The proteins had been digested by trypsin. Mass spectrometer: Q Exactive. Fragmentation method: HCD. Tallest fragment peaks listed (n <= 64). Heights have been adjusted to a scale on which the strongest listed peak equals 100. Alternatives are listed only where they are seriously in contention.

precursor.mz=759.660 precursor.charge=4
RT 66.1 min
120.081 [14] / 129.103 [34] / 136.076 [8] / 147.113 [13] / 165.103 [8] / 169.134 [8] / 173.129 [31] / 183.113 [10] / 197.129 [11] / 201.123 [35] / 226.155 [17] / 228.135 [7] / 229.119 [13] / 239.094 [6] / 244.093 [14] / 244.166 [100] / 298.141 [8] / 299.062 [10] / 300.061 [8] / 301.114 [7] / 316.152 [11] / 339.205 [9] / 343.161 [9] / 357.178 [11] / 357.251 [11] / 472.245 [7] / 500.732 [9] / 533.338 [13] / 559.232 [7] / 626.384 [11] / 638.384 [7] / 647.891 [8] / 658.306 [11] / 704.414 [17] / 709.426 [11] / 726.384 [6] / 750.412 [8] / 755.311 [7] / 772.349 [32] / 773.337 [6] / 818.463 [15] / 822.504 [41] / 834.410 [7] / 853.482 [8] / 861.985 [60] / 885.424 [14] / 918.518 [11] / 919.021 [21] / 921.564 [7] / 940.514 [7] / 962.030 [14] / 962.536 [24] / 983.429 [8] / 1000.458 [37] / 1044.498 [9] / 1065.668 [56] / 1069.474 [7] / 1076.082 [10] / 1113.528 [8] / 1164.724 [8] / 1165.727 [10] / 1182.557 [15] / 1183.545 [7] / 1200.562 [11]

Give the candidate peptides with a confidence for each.
DKLDGNELDLSLSDLNEVPVKELAALPK (secure)

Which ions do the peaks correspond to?
129.103  y1-H2O
147.113  y1
169.134  internal-VP-CO
173.129  internal-LS-CO
183.113  internal-LS-H2O
197.129  internal-VP
201.123  internal-LS
226.155  y2-H2O
228.135  internal-LN
229.119  internal-LD
244.093  internal-NE
244.166  y2
298.141  internal-DLS-H2O
301.114  internal-GNE
316.152  internal-DLS
339.205  b3-H2O
343.161  internal-DLN
357.178  internal-NEL
357.251  y3
472.245  b4
500.732  b9 2+
533.338  y10 2+
638.384  y12-H2O 2+
704.414  y13 2+
755.311  b7-NH3
772.349  b7
818.463  y15 2+
853.482  y16-NH3 2+
861.985  y16 2+
885.424  b8
918.518  y17 2+
919.021  y17 2+ isotope
962.030  y18 2+
962.536  y18 2+ isotope
983.429  b9-NH3
1000.458  b9
1065.668  y10
1076.082  y20 2+
1113.528  b10
1164.724  y11
1165.727  y11 isotope
1182.557  b11-H2O
1183.545  b11-NH3
1200.562  b11

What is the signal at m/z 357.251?
The ion y3 gives the peak at m/z 357.251; it corresponds to the last 3 residues (LPK), charge 1+.

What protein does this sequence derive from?
Leucine-rich repeat-containing protein 59 (Lrrc59, Q922Q8), residues 13 to 40.

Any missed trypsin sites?
2 in total, after K2 and K21.

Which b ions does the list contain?
b4, b7, b8, b9, b10 and b11.